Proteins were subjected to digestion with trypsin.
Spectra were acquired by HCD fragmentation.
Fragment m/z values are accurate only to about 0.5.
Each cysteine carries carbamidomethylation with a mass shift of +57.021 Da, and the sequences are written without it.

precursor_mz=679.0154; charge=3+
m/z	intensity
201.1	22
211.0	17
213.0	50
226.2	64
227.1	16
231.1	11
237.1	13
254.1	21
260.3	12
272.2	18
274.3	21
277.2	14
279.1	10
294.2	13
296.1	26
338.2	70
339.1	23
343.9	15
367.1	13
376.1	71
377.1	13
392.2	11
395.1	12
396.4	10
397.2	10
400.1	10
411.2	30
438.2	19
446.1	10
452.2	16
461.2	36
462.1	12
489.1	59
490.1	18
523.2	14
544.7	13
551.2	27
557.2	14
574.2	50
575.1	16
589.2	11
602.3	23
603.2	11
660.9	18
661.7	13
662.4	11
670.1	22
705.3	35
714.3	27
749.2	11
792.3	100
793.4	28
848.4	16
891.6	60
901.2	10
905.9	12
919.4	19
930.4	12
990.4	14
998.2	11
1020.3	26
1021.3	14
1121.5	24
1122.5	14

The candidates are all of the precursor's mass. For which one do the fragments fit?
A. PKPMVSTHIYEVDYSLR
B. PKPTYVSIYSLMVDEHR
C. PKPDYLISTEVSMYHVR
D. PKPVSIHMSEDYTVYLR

C, namely PKPDYLISTEVSMYHVR.

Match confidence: confident
Peaks accounted for: 226.2 -> b2, 274.3 -> y2, 411.2 -> y3, 438.2 -> b4, 574.2 -> y4, 575.1 -> y4 isotope, 705.3 -> y5, 714.3 -> b6, 792.3 -> y6, 793.4 -> y6 isotope, 891.6 -> y7, 905.9 -> y15(2+), 1020.3 -> y8, 1021.3 -> y8 isotope, 1121.5 -> y9, 1122.5 -> y9 isotope